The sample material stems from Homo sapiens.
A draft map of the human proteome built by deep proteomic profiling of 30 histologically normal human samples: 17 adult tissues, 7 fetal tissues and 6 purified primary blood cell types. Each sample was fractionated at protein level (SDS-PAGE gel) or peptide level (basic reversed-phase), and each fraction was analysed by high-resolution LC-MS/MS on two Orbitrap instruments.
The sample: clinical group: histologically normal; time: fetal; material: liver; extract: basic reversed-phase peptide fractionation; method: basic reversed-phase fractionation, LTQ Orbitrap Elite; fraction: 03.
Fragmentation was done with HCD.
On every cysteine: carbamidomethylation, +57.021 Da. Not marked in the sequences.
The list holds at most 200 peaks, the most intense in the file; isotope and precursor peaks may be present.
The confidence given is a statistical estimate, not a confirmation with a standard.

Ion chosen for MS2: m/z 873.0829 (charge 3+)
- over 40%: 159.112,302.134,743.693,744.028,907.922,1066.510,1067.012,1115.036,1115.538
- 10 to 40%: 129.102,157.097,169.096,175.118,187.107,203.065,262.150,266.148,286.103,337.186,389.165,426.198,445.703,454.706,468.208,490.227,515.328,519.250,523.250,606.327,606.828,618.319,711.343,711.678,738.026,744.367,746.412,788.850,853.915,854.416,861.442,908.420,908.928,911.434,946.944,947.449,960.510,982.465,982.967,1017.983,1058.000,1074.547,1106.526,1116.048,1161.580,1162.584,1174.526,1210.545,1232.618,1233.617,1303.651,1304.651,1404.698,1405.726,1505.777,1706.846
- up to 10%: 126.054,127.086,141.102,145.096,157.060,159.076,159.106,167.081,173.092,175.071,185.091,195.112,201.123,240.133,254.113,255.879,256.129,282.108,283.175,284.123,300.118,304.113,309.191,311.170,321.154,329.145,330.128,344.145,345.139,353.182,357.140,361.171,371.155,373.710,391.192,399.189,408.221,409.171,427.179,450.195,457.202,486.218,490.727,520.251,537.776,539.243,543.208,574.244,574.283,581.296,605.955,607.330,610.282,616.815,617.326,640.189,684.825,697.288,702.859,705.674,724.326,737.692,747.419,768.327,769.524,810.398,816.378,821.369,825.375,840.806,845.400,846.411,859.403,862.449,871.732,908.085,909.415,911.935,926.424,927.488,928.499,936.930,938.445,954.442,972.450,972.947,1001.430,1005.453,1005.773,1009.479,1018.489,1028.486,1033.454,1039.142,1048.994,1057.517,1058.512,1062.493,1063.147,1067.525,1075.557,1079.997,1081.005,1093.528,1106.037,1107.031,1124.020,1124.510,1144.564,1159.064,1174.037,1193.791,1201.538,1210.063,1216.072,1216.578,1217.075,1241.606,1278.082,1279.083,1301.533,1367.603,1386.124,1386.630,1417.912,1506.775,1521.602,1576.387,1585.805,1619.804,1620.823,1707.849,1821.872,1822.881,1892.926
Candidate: SVDSPPAAADSNTTAASNVDKVQESR, 99%
Modified residues: none
Elemental formula: C105H173N33O45
Precursor error: +0.2 ppm
Matched intensity: 59%
Species: Homo sapiens
Observed mass: 2616.227 Da
Identified fragments: 175.118: y1 | 262.150: y2 | 391.192: y3 | 519.250: y4 | 618.319: y5 | 746.412: y6 | 373.710: y6 2+ | 861.442: y7 | 960.510: y8 | 1074.547: y9 | 537.776: y9 2+ | 1161.580: y10 | 581.296: y10 2+ | 1232.618: y11 | 616.815: y11 2+ | 1303.651: y12 | 1404.698: y13 | 702.859: y13 2+ | 1619.804: y15 | 810.398: y15 2+ | 853.915: y16 2+ | 911.434: y17 2+ | 946.944: y18 2+ | 982.465: y19 2+ | 1017.983: y20 2+ | 1066.510: y21 2+ | 1115.036: y22 2+ | 1216.072: y24 2+ | 187.107: b2 | 302.134: b3 | 389.165: b4 | 486.218: b5 | 1057.517: y9-NH3 | 1144.564: y10-NH3 | 845.400: y16-NH3 2+ | 1009.479: y20-NH3 2+ | 1058.000: y21-NH3 2+ | 1106.037: y22-H2O 2+ | 1106.526: y22-NH3 2+ | 169.096: b2-H2O | 284.123: b3-H2O | 371.155: b4-H2O | 468.208: b5-H2O | 1367.603: b15-H2O | 159.112: a2 | 361.171: a4 | 145.096: int(TA-CO) | 157.097: int(SP-CO) | 159.076: int(AS) | 167.081: int(SP-H2O) | 173.092: int(TA) | 175.071: int(DS-CO) | 185.091: int(SP) | 195.112: int(PP) | 203.065: int(DS) | 240.133: int(PAA) | 266.148: int(PPA) | 282.108: int(DSP-H2O) | 300.118: int(DSP) | 311.170: int(PAAA) | 329.145: int(NVD) | 337.186: int(PPAA) | 345.139: int(QES) | 353.182: int(SPPA) | 408.221: int(PPAAA) | 426.198: int(PAAAD) | 523.250: int(PPAAAD) | 520.251: y4 isotope | 747.419: y6 isotope | 854.416: y16 2+ isotope | 862.449: y7 isotope | 911.935: y17 2+ isotope | 947.449: y18 2+ isotope | 982.967: y19 2+ isotope | 1018.489: y20 2+ isotope | 1058.512: y9-NH3 isotope | 1067.012: y21 2+ isotope | 1075.557: y9 isotope | 1107.031: y22-NH3 2+ isotope | 1115.538: y22 2+ isotope | 1116.048: y22 2+ 2nd isotope | 1162.584: y10 isotope | 1216.578: y24 2+ isotope | 1217.075: y24 2+ 2nd isotope | 1233.617: y11 isotope | 1304.651: y12 isotope